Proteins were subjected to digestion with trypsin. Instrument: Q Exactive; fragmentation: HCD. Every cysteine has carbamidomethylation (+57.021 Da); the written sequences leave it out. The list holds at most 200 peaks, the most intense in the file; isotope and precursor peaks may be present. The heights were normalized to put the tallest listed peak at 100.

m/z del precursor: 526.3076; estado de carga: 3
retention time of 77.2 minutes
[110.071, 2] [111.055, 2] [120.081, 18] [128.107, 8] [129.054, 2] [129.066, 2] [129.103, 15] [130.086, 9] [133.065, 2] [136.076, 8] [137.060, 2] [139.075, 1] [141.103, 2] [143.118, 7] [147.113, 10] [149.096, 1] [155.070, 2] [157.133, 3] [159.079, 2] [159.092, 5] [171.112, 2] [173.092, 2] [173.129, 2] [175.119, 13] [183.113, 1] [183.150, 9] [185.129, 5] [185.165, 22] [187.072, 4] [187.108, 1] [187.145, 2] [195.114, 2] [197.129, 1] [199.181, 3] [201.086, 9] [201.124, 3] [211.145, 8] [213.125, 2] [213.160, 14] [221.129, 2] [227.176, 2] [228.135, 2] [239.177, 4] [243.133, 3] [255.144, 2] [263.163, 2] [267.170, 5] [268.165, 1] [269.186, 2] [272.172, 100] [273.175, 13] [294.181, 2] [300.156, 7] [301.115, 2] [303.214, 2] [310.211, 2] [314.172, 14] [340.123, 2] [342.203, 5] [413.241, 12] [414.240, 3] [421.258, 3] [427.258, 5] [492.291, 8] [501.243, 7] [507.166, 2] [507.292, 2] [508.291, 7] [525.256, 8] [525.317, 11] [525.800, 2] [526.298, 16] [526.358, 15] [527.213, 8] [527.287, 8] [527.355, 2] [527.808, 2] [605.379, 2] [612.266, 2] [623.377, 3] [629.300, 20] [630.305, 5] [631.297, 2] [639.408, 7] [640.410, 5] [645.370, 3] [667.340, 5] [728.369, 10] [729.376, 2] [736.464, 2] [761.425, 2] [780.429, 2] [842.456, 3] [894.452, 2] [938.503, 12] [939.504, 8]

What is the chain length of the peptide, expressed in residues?
The peptide is 14 residues long.

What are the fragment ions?
y1 +R at 175.119, y2 +P at 272.172, y4 +ND at 501.243, y5 +Q at 629.300, y6 +V at 728.369, y8 +PL at 938.503, b2 +VL at 213.160, b3 +E at 342.203, b4 +A at 413.241, b6 +IL at 639.408, b7 +P at 736.464, y2-NH3 at 255.144, a2 at 185.165, internal AI-CO at 157.133, internal EA-CO at 173.092, internal LP-CO at 183.150, internal AI at 185.129, internal IL-CO at 199.181, internal EA at 201.086, internal LP at 211.145, internal IL at 227.176, internal VQ at 228.135, internal LE at 243.133, internal PLV at 310.211, internal LEA at 314.172, internal LEAI at 427.258, internal PLVQND at 667.340, y2+i at 273.175, b4+i at 414.240, y5+i at 630.305, b6+i at 640.410, y6+i at 729.376, y8+i at 939.504

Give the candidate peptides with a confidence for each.
VLEAILPLVQNDPR, very strong, 99%

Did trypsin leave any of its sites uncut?
Missed cleavages: none.

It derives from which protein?
Rap guanine nucleotide exchange factor 1 (RAPGEF1, Q13905, Homo sapiens), residues 131 to 144.

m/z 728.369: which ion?
m/z 728.369, ion y6, the last 6 residues (VQNDPR), charge 1+.